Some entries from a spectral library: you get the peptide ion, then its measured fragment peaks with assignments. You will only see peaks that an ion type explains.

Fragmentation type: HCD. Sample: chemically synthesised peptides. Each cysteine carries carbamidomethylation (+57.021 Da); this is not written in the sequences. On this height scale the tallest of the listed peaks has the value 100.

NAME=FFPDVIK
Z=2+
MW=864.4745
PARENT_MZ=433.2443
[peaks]
718.413: I = 6.1 y6;
571.344: I = 100.0 y5;
474.292: I = 2.0 y4;
425.239: I = 6.1 internal PDVI;
359.710: I = 1.8 y6 2+;
359.265: I = 4.5 y3;
312.155: I = 11.9 internal PDV;
295.144: I = 13.5 b2;
286.176: I = 12.3 y5 2+;
267.149: I = 70.1 a2;
260.197: I = 2.9 y2;
213.087: I = 2.4 internal PD;
147.113: I = 1.9 y1;
120.081: I = 46.2 imm F
Certainty: confident